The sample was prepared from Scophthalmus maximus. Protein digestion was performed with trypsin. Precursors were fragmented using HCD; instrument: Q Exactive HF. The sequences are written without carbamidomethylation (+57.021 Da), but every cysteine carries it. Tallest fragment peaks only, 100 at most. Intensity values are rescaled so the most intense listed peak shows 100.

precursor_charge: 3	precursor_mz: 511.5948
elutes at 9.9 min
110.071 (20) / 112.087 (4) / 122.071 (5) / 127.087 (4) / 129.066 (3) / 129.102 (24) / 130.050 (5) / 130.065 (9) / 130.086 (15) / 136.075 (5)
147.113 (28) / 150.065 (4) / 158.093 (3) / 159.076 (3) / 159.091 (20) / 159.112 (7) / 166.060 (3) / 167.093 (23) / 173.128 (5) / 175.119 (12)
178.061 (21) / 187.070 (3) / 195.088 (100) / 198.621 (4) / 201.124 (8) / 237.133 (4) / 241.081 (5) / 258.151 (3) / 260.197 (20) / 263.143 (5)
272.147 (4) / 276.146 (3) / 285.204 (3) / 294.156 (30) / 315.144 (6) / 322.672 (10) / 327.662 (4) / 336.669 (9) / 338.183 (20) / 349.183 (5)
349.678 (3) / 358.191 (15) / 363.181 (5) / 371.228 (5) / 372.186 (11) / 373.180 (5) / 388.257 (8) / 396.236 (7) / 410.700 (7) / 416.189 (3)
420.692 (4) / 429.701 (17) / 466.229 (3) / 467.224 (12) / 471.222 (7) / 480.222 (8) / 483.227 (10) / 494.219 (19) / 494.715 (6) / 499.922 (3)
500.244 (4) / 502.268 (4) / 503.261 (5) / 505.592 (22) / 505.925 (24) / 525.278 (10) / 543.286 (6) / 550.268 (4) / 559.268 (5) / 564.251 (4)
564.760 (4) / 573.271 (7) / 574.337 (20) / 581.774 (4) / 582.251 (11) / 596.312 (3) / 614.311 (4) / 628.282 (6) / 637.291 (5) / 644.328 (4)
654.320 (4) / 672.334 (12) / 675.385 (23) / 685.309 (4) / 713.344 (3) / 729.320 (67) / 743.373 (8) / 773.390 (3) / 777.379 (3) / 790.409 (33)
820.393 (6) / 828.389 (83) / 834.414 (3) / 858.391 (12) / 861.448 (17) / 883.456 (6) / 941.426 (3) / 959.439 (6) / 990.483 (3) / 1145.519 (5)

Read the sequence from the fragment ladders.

A precursor at m/z 511.5948 with charge 3+ means a neutral mass of 1531.763 Da.

y fragments, read from the C-terminus, starting with one water and one proton (19.018):
y1 147.113: +128.095 = K
y2 260.197: +113.084 = L/I
y3 388.257: +128.060 = Q
y4 574.337: +186.080 = W
y5 675.385: +101.048 = T
y6 790.409: +115.024 = D
y7 861.448: +71.039 = A
y8 990.483: +129.035 = E
Whole peptide (MH+) minus the last y ion: 542.29 = an open gap

Stepping through the b ions from the N-terminus, beginning from a proton (1.007):
b2 285.204: +284.197 = tentatively K + R, order unknown
b4 543.286: +258.082 = perhaps E + E
b5 672.334: +129.048 = E
b6 743.373: +71.039 = A
b7 858.391: +115.018 = D
b8 959.439: +101.048 = T
b9 1145.519: +186.080 = W
(MH+ - H2O) less the final b ion: 369.24 = an open gap

Together the steps give (284.197 Da)(258.082 Da)EADTWQLK, with each open stretch written as its mass. Any L could be I.

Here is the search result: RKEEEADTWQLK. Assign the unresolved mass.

284.197: RK, 284.196 by calculation
258.082: EE, 258.085 by calculation
The whole peptide comes to 1531.763 Da, against 1531.763 measured.

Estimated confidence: 99%
Annotated peaks: {"y1": 147.11, "y2": 260.20, "y3": 388.26, "y4": 574.34, "y5": 675.39, "y6": 790.41, "y7": 861.45, "y8": 990.48, "b2": 285.20, "b4": 543.29, "b4^2": 272.15, "b5": 672.33, "b5^2": 336.67, "b6": 743.37, "b6^2": 372.19, "b7": 858.39, "b7^2": 429.70, "b8": 959.44, "b8^2": 480.22, "b9": 1145.52, "b9^2": 573.27, "b10^2": 637.29, "y1-18": 129.10, "y1-17": 130.09, "y3-17": 371.23, "y6-17": 773.39, "b3-18": 396.24, "b3-18^2": 198.62, "b4-18": 525.28, "b4-18^2": 263.14, "b5-18": 654.32, "b5-18^2": 327.66, "b6-18^2": 363.18, "b7-18^2": 420.69, "b8-18": 941.43, "b8-18^2": 471.22, "b9-18^2": 564.25, "b9-17^2": 564.76, "b10-18^2": 628.28, "b11-17^2": 685.31, "precursor-18^3": 505.59, "precursor-17^3": 505.93, "immonium R-17": 112.09, "immonium W": 159.09}
Probable co-eluting peptide: GHVFDEYR, charge 2, m/z 511.74; its peaks: y1 175.12, b2 195.09, b3 294.16, y2 338.18, y3 467.22, y4 582.25, y5 729.32, y6 828.39